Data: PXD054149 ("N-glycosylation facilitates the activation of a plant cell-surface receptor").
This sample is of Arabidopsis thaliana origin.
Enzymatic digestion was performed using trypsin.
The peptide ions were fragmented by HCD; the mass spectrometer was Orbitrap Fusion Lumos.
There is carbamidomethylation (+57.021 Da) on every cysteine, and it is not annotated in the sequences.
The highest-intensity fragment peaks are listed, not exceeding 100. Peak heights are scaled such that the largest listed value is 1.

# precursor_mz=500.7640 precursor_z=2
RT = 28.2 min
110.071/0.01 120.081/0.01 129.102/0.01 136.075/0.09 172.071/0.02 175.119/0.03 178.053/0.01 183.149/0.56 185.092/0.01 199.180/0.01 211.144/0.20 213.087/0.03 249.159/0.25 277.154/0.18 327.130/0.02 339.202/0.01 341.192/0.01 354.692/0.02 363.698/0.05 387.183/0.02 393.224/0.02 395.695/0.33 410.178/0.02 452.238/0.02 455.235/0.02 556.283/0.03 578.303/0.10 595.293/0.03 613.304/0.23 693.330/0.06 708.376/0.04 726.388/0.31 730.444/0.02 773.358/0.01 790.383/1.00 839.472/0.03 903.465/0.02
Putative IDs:
  PIPDNAAFR - high, 99%
Formula: C45H69N13O13
Precursor mass error: -0.3 ppm
Bonds covered: 6 of 8
Precursor neutral mass: 999.513 Da
Cleavage: one end was not made by the enzyme
What each peak is: 120.081: immonium F, 175.119: y1+, 183.149: a2+, 185.092: int PD-CO, 211.144: b2+, 213.087: int PD, 327.130: int PDN, 387.183: y7-NH3++, 393.224: y3+, 395.695: y7++, 452.238: y8++, 578.303: y5+, 693.330: y6+, 773.358: y7-NH3+, 790.383: y7+, 903.465: y8+